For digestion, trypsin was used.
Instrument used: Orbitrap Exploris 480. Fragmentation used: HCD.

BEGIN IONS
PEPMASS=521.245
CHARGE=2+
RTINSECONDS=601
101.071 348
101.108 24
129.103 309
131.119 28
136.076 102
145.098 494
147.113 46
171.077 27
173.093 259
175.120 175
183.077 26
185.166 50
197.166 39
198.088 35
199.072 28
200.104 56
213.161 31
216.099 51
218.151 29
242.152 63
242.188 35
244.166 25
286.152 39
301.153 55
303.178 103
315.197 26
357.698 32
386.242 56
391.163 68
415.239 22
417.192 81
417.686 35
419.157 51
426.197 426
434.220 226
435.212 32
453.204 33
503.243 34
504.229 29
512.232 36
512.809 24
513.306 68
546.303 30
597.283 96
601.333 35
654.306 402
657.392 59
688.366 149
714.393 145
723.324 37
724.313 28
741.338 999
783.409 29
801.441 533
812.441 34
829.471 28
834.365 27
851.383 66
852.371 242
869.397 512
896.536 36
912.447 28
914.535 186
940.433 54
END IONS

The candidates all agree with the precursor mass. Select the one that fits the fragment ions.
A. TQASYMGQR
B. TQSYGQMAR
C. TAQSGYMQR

Selected: C, TAQSGYMQR. Counting the matched b and y ions gives 6 for A, 2 for B and 10 for C.

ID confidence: 99%
Ions assigned:
741.338 y6
869.397 y7
145.098 a2
426.197 y7-H2O(2+)
654.306 y5
101.071 imm(Q)
173.093 b2
852.371 y7-NH3
434.220 y3
175.120 y1
303.178 y2
136.076 imm(Y)
597.283 y4
417.192 y3-NH3
851.383 y7-H2O
200.104 internal AQ
301.153 b3
940.433 y8
216.099 internal QS
286.152 y2-NH3
723.324 y6-H2O
198.088 internal QS-H2O
724.313 y6-NH3
Apparently also in the isolation window: KLLSTNPAAK (2+), giving y1 147.113, y2 218.151, b2 242.188, y4 386.242, y6 601.333, b6 657.392, y7 688.366, y9 914.535